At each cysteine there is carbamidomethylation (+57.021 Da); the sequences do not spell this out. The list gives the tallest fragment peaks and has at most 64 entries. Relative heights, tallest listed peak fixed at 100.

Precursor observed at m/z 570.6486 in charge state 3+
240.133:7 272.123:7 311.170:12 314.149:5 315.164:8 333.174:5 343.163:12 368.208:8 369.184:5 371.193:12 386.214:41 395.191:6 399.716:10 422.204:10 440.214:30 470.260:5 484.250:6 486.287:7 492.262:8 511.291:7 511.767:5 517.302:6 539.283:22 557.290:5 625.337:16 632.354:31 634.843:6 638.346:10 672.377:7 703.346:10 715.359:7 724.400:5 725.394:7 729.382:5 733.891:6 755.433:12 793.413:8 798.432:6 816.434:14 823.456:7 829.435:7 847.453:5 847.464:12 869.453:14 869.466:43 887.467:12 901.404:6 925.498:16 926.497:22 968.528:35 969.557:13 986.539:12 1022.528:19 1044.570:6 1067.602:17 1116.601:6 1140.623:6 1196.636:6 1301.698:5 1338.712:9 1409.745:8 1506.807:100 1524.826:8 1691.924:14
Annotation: 386.214 [y3 +PNR] | 632.354 [y5 +FV] | 816.434 [y7 +SP] | 887.467 [y8 +A] | 986.539 [y9 +V] | 1524.826 [y15] | 625.337 [b7] | 724.400 [b8 +V] | 823.456 [b9 +V] | 369.184 [y3-NH3] | 798.432 [y7-H2O] | 399.716 [y7-H2O++] | 869.466 [y8-H2O] | 968.528 [y9-H2O] | 1067.602 [y10-H2O] | 1196.636 [y11-H2O] | 634.843 [y12-NH3++] | 1338.712 [y13-H2O] | 1409.745 [y14-H2O] | 1506.807 [y15-H2O] | 240.133 [b6-NH3++] | 272.123 [internal-AAE] | 311.170 [internal-VPN] | 343.163 [internal-AAAE] | 371.193 [internal-AAEV] | 440.214 [internal-PAAAE] | 539.283 [internal-PAAAEV]
Shortlist:
1. GKPAAAEVVASPFVPNR (90%)
Modifications: none | Molecular formula: C77H124N22O22 | Calculated mass: 1708.9261 Da | Precursor error: -1.2 ppm | Backbone bonds with an ion: 7 of 16 | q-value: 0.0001 | Protein: aminomethyltransferase (gcvT, A0A0H3CD57) | Order taken from the database: G1-K2, P3-E7, S11-P12, F13-V14, P15-R17

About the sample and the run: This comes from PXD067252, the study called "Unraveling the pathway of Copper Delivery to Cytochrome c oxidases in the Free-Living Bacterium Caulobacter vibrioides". Sample species: Caulobacter vibrioides NA1000. The protease used was trypsin. The instrument in this experiment was timsTOF Pro.